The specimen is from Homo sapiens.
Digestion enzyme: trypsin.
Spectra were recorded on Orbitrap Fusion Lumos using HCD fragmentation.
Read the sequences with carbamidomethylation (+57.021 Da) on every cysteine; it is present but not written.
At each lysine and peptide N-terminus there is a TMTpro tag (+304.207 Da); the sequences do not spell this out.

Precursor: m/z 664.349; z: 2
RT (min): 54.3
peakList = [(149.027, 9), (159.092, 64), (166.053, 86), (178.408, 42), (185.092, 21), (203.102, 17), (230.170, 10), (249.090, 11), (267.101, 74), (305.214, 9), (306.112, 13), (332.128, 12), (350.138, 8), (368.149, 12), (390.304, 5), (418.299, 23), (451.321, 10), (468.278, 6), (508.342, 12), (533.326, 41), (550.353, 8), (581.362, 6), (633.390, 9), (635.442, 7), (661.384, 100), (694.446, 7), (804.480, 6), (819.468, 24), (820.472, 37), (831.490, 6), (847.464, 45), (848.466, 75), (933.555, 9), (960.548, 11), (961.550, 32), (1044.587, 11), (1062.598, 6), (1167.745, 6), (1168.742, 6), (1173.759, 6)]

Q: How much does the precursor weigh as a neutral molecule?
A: 1326.683 Da [(m/z − 1.00728) × 2].

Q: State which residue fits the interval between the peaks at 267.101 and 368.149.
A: Observed 101.048, residue mass 101.048, matched to threonine (T).

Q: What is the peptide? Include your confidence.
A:
#1 LDQWLTTM(ox), 99%

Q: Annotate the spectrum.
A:
imm. W: 159.092
y1: 166.053
y2-CH4SO: 203.102
y2-H2O: 249.090
y2: 267.101
whole tag: 305.214
y3-H2O: 350.138
y3: 368.149
a1: 390.304
b1: 418.299
b2: 533.326
a3: 633.390
b3: 661.384
a4: 819.468
b4: 847.464
b5: 960.548

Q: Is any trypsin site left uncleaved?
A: None were missed.

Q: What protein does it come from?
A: Alpha-soluble NSF attachment protein (NAPA, P54920), residues 272 to 279 (other genes whose proteins hold it: 1).